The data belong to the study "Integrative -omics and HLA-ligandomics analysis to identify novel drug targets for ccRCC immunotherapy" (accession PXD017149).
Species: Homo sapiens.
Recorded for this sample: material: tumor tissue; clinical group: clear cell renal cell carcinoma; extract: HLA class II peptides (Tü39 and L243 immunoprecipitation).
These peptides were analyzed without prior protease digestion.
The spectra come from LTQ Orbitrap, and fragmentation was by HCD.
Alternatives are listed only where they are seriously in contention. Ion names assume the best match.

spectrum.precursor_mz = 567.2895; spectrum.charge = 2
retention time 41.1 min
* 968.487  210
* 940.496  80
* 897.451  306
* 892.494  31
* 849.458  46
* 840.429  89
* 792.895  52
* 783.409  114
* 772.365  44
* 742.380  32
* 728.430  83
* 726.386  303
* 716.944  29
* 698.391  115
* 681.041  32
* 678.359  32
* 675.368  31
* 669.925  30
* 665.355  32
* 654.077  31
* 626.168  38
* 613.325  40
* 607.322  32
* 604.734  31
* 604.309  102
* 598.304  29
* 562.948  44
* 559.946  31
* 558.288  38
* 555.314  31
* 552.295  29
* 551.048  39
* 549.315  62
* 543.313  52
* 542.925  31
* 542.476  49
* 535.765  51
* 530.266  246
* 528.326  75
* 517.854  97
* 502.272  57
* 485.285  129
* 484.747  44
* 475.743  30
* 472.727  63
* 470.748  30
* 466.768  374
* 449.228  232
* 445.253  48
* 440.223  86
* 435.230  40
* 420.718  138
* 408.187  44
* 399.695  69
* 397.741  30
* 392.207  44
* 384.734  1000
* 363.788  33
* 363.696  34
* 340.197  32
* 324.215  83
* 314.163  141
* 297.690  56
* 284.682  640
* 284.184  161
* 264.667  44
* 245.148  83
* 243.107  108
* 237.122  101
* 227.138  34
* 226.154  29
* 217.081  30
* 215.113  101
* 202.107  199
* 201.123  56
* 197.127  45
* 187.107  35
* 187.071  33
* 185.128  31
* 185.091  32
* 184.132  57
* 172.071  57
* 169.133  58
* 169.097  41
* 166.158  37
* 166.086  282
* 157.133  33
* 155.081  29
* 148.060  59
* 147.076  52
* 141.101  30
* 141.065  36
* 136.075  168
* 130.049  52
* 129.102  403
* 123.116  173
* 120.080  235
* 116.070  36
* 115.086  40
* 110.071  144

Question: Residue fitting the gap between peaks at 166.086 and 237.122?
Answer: Subtraction gives 71.036, which matches the residue mass of alanine (A) (71.037).

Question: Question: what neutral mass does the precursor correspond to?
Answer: The calculation (m/z − 1.00728) × 2 returns 1132.564 Da.

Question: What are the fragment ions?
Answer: 166.086 [y1 +F] | 237.122 [y2 +A] | 408.187 [y5 +GGG] | 604.309 [y7 +PV] | 530.266 [b6] | 314.163 [b7^2+ +P] | 726.386 [b8 +V] | 363.696 [b8^2+] | 783.409 [b9 +G] | 392.207 [b9^2+] | 840.429 [b10 +G] | 420.718 [b10^2+] | 897.451 [b11 +G] | 449.228 [b11^2+] | 968.487 [b12 +A] | 484.747 [b12^2+] | 440.223 [b11-H2O^2+] | 475.743 [b12-H2O^2+] | 502.272 [a6] | 698.391 [a8] | 940.496 [a12] | 172.071 [int. GGG] | 243.107 [int. GGGA] | 120.080 [immonium F]

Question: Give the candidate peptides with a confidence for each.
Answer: GRGSTAPVGGGAF, probability 99%

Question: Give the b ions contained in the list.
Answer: b6, b7, b8, b9, b10, b11 and b12.

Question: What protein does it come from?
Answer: Protein disulfide-isomerase A6 (PDIA6, Q15084), residues 391 to 403.

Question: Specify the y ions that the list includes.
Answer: y1, y2, y5 and y7.

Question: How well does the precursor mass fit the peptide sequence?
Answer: The error is +1.7 ppm relative to the theoretical m/z of 567.2885.